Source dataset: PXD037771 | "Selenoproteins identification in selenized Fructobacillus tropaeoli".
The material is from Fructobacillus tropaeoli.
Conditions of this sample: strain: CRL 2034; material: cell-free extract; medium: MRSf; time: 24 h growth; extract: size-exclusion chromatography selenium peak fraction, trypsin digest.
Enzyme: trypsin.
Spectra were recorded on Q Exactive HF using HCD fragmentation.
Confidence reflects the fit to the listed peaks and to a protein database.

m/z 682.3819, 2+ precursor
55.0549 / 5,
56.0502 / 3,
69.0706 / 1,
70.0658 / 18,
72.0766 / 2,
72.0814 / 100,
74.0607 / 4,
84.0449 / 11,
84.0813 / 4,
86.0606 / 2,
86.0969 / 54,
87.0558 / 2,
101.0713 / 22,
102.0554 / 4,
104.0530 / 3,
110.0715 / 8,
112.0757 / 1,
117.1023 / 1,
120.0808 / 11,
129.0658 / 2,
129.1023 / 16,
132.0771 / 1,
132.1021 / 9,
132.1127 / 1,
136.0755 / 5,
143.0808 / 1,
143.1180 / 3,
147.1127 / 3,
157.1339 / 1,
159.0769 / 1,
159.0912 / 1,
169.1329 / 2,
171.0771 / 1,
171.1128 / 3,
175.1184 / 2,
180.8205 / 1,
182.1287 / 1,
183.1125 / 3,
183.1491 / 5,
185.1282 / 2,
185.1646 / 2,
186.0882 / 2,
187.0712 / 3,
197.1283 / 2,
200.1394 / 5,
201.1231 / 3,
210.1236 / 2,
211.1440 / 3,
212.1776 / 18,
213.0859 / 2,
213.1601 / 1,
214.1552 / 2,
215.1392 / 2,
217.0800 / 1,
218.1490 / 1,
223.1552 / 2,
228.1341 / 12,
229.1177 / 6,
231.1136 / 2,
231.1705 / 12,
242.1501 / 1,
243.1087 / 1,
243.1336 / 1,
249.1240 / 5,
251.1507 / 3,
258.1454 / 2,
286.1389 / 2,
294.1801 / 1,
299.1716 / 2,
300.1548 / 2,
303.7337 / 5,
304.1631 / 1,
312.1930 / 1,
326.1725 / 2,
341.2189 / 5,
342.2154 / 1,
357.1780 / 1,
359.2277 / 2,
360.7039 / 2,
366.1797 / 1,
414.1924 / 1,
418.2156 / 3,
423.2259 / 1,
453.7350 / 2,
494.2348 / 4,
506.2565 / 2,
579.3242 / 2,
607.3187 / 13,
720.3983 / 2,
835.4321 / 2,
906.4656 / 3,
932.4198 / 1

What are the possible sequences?
HIDQIIDAVQVL
Est. probability: 0.99

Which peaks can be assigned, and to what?
immonium V = 72.0814; immonium Q-NH3 = 84.0449; immonium L/I = 86.0969; immonium Q = 101.0713; immonium H = 110.0715; y1+ = 132.1021; int. AV-CO = 143.1180; int. DA-CO = 159.0769; int. AV = 171.1128; int. DA = 187.0712; int. VQ-CO = 200.1394; int. ID-CO = 201.1231; y2-H2O+ = 213.1601; int. QI-CO = 214.1552; a2+ = 223.1552; int. VQ = 228.1341; int. ID = 229.1177; y2+ = 231.1705; int. QI = 242.1501; b2+ = 251.1507; int. DAV = 286.1389; int. AVQ = 299.1716; int. IDA = 300.1548; y3-H2O+ = 341.2189; int. IDQ = 357.1780; y3+ = 359.2277; b6++ = 360.7039; b3+ = 366.1797; b7++ = 418.2156; b8++ = 453.7350; b4+ = 494.2348; a5+ = 579.3242; b5+ = 607.3187; b6+ = 720.3983; b7+ = 835.4321; b8+ = 906.4656